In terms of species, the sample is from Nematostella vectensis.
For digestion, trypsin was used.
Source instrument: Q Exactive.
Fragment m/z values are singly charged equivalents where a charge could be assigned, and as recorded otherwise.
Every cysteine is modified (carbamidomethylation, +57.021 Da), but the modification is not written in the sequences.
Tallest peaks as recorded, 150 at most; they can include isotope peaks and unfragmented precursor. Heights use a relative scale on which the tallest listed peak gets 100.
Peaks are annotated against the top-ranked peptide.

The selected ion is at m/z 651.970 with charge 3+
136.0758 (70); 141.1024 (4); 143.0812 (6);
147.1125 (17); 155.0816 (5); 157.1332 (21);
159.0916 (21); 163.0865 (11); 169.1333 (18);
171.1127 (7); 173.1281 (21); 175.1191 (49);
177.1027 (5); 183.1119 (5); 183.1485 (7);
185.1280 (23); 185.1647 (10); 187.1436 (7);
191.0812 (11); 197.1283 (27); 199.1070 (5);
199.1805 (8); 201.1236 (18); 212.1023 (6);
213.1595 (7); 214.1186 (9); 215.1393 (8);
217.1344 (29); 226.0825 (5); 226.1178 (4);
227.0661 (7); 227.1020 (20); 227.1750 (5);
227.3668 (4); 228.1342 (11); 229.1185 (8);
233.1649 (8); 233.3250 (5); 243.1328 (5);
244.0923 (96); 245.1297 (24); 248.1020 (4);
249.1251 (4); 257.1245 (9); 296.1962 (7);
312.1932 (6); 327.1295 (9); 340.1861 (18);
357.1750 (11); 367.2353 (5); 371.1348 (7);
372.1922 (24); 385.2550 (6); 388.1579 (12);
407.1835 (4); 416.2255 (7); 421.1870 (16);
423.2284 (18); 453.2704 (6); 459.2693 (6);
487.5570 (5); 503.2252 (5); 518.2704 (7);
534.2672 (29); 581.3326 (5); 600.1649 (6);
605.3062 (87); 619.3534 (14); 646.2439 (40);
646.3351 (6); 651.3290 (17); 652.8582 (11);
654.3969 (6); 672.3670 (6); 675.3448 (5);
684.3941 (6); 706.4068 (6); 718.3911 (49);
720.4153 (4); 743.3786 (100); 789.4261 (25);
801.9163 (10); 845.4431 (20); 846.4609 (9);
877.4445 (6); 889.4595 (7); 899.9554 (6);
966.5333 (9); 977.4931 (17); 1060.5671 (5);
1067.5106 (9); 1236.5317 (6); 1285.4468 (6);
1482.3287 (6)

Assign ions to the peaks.
* 175.1191 = y1
* 421.1870 = y3
* 534.2672 = y4
* 605.3062 = y5
* 718.3911 = y6
* 789.4261 = y7
* 1067.5106 = y9
* 244.0923 = b2
* 357.1750 = b3
* 1236.5317 = b11
* 226.0825 = b2-H2O
* 227.0661 = b2-NH3
* 327.1295 = internal-PND
* 646.2439 = internal-PNDGFD
* 136.0758 = immonium Y

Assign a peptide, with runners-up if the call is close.
DQIPNDGFDYAIALMDR, very strong, 99%